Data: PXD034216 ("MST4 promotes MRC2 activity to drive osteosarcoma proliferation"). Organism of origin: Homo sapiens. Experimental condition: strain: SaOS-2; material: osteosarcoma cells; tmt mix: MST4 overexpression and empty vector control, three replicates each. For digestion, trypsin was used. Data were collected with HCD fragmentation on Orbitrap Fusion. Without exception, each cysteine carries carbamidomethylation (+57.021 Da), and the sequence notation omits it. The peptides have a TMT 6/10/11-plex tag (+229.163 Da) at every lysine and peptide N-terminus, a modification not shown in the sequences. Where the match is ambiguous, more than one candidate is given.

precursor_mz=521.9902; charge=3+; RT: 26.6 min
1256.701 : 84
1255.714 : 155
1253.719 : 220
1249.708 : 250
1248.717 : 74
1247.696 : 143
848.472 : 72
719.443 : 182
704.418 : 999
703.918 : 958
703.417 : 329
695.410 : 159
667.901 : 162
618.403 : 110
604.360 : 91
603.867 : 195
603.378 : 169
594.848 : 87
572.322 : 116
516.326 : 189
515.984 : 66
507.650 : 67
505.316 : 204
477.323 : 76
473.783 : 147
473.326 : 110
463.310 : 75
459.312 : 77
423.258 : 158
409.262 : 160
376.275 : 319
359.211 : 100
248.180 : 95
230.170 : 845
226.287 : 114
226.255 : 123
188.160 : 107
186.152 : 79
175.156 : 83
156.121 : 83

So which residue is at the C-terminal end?
It is lysine (K).

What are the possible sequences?
EKETLEK
Posterior probability: 0.95

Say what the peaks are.
230.170 (whole tag), 359.211 (b1), 376.275 (y1), 423.258 (b3^2+), 473.783 (b4^2+), 505.316 (y2), 515.984 (precursor-H2O^3+), 594.848 (b6^2+), 603.378 (y6^2+), 618.403 (y3), 719.443 (y4)

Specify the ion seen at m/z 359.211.
You are looking at b1 at m/z 359.211, which corresponds to the first residue (E), charge 1+.